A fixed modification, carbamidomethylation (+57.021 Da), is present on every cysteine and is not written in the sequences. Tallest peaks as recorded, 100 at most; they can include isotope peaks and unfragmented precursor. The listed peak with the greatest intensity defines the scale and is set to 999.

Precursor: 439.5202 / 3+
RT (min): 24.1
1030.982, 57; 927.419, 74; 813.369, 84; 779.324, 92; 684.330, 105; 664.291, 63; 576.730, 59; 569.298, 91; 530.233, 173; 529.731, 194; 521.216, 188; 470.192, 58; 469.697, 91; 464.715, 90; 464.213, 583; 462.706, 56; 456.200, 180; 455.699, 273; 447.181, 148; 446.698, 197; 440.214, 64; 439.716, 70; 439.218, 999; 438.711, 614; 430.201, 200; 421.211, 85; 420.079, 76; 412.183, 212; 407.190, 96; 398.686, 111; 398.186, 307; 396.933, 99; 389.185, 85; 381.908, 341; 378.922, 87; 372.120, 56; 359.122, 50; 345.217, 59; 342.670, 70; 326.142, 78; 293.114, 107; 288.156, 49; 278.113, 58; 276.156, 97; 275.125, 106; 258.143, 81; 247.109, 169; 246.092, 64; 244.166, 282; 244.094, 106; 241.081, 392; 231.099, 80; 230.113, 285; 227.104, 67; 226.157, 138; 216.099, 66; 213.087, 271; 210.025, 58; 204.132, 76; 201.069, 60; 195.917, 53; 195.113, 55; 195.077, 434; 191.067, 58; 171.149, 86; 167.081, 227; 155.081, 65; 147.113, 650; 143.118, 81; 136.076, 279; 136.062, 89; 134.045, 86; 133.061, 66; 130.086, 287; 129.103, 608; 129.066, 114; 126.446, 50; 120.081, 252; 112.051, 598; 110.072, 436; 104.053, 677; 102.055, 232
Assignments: 147.113 y1 +K | 244.166 y2 +P | 345.217 y3 +T | 569.298 y5 +HS | 684.330 y6 +D | 342.670 y6²⁺ | 813.369 y7 +E | 407.190 y7²⁺ | 927.419 y8 +N | 464.213 y8²⁺ | 529.731 y9²⁺ +M | 129.103 y1-H2O | 130.086 y1-NH3 | 276.156 y5-H2O²⁺ | 398.186 y7-H2O²⁺ | 455.699 y8-NH3²⁺ | 521.216 y9-NH3²⁺ | 241.081 b2-H2O | 372.120 b3-H2O | 102.055 a1 | 231.099 a2 | 216.099 internal NE-CO | 244.094 internal NE | 246.092 internal MN | 359.122 internal NED | 104.053 immonium M | 110.072 immonium H | 398.686 y7-H2O²⁺ iso1 | 456.200 y8-NH3²⁺ iso1 | 464.715 y8²⁺ iso1 | 530.233 y9²⁺ iso1
Proposed sequence: EEMNEDHSTPK
Chance of being right: 99%
Also possible: none
PTMs: none
Error: +2.8 ppm
Cleavages seen: 8 of 10
Species: Homo sapiens
Measured neutral mass: 1315.539 Da

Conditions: Organism of origin: Homo sapiens. Conditions of this sample: material: colorectal tissue, microdissected cells (FFPE); clinical group: adenoma. Digestion: trypsin. Note that fragmentation was by HCD.